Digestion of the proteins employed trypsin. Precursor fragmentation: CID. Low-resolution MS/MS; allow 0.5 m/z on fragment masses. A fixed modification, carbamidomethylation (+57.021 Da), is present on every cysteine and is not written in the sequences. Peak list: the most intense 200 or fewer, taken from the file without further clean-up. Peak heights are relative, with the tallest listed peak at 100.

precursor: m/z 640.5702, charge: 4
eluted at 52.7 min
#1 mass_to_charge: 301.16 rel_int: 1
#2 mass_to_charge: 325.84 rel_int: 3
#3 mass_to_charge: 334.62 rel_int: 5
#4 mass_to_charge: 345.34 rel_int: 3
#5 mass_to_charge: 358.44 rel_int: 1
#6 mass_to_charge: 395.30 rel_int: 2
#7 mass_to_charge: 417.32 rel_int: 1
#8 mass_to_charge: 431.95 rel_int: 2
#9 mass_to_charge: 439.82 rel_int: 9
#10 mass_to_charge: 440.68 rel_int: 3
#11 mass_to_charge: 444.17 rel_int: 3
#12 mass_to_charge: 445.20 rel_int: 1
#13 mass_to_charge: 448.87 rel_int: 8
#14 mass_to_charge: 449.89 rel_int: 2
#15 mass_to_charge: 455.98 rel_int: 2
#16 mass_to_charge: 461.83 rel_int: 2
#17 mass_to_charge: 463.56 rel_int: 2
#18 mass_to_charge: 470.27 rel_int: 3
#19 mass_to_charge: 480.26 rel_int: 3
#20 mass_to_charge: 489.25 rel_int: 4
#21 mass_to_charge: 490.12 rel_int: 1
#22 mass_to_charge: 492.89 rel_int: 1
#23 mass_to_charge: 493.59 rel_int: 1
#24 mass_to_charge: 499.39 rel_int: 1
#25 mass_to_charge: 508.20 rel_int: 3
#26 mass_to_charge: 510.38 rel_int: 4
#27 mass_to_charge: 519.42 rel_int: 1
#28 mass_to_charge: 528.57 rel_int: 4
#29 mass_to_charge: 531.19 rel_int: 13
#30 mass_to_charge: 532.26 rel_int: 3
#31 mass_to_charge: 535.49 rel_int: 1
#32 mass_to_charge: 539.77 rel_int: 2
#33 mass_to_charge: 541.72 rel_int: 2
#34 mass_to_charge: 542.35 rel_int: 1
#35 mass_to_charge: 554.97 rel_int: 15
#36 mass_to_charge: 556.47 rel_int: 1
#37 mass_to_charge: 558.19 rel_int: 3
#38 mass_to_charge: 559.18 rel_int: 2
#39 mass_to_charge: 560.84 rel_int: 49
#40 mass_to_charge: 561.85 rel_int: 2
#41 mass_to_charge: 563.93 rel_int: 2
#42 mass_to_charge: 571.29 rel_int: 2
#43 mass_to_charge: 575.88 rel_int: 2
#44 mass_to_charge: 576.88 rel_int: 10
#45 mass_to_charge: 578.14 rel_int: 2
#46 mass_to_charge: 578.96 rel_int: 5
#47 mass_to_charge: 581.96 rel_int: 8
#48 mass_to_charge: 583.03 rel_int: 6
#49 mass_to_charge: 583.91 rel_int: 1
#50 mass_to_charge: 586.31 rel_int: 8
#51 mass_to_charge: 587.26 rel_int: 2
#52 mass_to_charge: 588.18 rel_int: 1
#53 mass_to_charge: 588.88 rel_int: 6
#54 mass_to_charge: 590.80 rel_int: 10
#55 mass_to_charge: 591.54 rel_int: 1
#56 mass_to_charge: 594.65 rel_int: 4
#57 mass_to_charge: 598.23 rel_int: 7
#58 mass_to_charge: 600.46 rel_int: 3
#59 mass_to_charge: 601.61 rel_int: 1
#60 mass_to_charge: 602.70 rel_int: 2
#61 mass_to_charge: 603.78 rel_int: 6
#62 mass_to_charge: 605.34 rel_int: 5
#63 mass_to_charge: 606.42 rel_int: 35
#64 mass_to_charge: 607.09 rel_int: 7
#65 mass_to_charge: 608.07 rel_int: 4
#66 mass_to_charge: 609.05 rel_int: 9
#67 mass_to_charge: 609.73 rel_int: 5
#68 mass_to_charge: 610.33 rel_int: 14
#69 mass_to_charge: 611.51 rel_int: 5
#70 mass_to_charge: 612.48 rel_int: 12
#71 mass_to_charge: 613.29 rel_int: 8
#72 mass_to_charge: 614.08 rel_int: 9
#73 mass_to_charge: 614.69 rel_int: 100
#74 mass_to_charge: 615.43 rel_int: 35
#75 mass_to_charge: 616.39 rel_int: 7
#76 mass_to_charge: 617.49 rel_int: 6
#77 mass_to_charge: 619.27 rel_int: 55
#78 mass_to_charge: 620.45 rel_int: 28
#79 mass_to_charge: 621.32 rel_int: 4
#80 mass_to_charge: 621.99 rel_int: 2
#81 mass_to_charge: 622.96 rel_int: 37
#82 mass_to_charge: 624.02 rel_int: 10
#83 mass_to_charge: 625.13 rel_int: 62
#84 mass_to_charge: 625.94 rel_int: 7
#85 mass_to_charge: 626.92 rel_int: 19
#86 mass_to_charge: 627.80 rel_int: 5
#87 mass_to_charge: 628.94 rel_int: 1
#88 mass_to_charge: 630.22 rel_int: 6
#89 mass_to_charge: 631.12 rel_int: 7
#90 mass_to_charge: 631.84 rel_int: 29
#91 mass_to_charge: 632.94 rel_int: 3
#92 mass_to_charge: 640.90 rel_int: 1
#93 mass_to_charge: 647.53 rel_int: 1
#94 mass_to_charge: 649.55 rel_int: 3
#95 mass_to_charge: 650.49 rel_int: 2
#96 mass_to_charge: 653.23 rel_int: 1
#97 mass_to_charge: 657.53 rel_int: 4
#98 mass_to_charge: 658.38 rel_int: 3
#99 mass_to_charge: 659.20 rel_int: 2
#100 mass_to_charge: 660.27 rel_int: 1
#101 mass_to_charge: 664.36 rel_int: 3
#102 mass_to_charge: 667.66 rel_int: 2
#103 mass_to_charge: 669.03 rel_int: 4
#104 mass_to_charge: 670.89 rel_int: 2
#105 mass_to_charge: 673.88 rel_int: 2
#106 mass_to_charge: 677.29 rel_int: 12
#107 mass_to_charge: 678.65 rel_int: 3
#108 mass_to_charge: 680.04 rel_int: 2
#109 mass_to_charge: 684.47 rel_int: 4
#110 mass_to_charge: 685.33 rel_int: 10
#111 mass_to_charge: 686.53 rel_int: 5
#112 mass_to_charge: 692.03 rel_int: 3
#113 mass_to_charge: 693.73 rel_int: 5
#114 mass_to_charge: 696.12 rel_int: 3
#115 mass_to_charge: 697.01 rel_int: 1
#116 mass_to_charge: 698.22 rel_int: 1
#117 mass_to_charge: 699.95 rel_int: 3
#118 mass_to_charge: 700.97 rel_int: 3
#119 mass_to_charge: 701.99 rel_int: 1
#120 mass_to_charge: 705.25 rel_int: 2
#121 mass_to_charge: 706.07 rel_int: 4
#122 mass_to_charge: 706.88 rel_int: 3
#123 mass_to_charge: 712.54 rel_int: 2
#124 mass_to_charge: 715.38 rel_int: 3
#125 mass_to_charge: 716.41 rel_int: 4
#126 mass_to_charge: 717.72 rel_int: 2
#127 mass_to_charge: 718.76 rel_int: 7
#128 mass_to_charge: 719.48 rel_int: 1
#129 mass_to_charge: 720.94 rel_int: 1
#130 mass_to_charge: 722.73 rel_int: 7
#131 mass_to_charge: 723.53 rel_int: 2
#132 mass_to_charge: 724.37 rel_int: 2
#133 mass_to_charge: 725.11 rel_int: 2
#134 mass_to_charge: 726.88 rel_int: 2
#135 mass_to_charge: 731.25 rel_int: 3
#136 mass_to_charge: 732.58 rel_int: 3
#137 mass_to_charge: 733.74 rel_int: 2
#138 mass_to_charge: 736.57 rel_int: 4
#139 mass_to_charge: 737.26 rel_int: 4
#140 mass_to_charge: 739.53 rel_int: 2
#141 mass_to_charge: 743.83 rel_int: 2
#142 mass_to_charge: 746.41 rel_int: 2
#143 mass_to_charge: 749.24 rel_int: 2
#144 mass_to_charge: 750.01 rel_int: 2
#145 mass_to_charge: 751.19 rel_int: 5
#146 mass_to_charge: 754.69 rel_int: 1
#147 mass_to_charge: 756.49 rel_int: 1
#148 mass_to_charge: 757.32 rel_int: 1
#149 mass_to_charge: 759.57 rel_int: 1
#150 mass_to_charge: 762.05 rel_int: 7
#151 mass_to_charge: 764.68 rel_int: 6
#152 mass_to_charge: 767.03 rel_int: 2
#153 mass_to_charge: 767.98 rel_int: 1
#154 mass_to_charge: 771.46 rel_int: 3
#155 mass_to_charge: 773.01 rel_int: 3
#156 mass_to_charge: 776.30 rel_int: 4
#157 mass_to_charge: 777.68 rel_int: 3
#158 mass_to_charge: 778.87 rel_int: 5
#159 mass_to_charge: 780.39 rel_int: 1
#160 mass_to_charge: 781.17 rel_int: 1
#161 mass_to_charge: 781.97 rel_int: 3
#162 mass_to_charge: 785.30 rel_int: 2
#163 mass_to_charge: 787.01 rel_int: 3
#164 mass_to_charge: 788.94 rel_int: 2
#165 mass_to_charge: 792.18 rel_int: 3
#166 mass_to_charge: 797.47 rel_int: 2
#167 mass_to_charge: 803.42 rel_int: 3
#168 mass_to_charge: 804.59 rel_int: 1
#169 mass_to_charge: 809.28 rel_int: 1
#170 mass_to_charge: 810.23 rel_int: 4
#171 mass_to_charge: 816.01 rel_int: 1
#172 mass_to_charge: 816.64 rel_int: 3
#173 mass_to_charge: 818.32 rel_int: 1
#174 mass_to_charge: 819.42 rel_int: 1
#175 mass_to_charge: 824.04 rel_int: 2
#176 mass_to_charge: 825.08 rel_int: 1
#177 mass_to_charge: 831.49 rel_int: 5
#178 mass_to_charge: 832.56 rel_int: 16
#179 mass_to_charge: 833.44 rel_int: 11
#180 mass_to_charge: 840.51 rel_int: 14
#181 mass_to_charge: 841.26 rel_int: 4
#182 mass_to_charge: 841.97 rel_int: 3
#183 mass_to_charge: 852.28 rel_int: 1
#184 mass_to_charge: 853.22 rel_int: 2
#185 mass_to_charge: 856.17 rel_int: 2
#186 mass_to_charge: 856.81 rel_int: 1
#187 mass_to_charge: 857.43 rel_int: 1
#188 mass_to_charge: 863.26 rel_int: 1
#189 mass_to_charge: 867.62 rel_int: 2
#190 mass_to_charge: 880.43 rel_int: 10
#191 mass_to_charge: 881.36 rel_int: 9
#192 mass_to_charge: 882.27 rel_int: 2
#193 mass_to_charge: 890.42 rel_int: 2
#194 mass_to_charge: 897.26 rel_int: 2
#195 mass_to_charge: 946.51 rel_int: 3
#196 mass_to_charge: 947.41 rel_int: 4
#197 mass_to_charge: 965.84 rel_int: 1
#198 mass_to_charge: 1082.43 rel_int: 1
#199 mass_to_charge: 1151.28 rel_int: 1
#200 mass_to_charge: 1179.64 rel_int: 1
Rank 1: ISGHLDQEPSLHYADLDHSVLGR (0.99)
Modified residues: none
Mass error: +0.1 ppm
Backbone bonds with an ion: 6 of 22
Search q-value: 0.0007
Measured neutral mass: 2558.252 Da
Peak identities:
ion	m/z
y4	444.17
y5 +S	531.19
y8^2 +LDH	448.87
y15^2	840.51
y15^3	560.84
b5	508.20
b7 +DQ	751.19
b15^2	832.56
y11^2 or b6	622.96
y4 iso1	445.20
y5 iso1	532.26